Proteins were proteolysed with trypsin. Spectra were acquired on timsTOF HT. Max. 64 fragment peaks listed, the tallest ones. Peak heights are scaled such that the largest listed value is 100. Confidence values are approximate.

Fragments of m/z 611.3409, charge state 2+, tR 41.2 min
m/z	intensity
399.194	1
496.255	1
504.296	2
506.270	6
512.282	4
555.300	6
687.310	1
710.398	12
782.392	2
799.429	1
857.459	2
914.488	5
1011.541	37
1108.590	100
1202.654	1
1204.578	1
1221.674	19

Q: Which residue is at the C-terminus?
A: Proline, symbol P.

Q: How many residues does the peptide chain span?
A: 11 residues long.

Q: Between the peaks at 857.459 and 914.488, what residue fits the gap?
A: gap=57.029; residue=glycine (G); residue mass=57.021

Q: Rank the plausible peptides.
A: IPPGFPPRFPP
ID confidence: high
Competing matches: nothing close

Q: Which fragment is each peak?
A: int(PPGFP) at 496.255, y9^2+ at 506.270, b5 at 512.282, y6 at 710.398, y7 at 857.459, y8 at 914.488, y9 at 1011.541, y10 at 1108.590, p at 1221.674